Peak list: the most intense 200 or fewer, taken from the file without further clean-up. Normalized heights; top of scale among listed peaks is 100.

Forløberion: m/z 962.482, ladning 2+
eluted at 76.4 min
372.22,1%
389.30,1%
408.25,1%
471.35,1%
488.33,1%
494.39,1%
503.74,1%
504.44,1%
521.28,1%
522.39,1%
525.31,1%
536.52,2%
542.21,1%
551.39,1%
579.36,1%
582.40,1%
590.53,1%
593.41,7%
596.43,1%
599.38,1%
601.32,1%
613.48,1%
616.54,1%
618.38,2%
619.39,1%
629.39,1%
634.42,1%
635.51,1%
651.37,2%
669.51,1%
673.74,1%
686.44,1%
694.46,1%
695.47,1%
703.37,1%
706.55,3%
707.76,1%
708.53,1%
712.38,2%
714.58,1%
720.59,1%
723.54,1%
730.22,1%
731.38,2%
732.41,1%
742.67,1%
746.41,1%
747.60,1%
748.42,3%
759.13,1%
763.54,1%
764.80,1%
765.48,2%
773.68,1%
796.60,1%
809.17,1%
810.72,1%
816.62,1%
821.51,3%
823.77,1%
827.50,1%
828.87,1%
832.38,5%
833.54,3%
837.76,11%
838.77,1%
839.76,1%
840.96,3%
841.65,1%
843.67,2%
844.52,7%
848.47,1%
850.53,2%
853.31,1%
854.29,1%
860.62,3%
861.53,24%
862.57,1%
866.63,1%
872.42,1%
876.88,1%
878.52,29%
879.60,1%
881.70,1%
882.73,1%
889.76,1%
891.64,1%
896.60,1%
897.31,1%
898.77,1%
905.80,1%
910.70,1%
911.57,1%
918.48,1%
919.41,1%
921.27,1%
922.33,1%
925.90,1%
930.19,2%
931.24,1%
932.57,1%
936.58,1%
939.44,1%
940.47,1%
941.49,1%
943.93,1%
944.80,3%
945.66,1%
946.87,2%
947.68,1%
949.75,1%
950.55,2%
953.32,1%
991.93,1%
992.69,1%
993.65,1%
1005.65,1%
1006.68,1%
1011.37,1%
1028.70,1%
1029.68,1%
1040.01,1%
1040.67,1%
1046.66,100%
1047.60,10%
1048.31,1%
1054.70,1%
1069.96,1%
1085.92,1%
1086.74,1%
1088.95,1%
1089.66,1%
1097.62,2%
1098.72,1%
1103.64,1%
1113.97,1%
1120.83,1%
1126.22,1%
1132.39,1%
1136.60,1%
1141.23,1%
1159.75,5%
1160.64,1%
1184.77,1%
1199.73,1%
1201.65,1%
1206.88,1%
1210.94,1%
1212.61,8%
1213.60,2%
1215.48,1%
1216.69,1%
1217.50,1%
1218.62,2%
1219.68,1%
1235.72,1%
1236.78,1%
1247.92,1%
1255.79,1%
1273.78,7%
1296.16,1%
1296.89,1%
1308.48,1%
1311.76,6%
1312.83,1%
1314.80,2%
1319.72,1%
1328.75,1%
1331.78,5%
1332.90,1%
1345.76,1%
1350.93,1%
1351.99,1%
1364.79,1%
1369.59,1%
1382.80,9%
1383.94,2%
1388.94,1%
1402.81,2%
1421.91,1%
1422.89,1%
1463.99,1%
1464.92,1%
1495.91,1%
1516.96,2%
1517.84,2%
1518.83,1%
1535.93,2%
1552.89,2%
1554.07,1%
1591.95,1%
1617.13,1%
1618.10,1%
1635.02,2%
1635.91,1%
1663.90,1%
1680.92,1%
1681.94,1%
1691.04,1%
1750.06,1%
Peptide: FIFNENIPQDLGFVDR
Reliability: secure, 99%
Modified residues: none
Chemical formula: C89H130N22O26
Calculated monoisotopic mass: 1922.9527 Da
Bonds covered: 7 of 15
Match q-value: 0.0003
Protein match: DNA-directed RNA polymerase subunit beta' (rpoC, Q18CF3)
Protein's organism: Clostridioides difficile
Measured neutral mass: 1922.949 Da
Stretches of unproven order: F1-I2, F3-E5, P8-Q9, G12-R16
Fragment ions: y5 = 593.41 | b5 = 651.37 | y6 = 706.55 | b6-NH3 = 748.42 | b6 = 765.48 | y7 = 821.51 | y14²⁺ = 832.38 | b7-H2O = 860.62 | b7-NH3 = 861.53 | b7-NH3+i = 862.57 | b7 = 878.52 | b7+i = 879.60 | y9 = 1046.66 | y9+i = 1047.60 | y10 = 1159.75 | y10+i = 1160.64 | y11 = 1273.78 | b11 = 1331.78 | b11+i = 1332.90

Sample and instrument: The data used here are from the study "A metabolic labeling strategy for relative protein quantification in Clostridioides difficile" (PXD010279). Sample origin: Clostridioides difficile 630. Experimental condition: strain: 630Δerm; material: cells; extract: cytosolic protein fraction; medium: brain heart infusion (BHI) complex medium; time: late exponential phase; internal standard: 15N-labelled cells grown on 15N-CDCM. enzyme=trypsin. The mass spectrometer used was LTQ Orbitrap Velos, with CID as the fragmentation method. The fragment scans are low resolution (about ±0.5 m/z).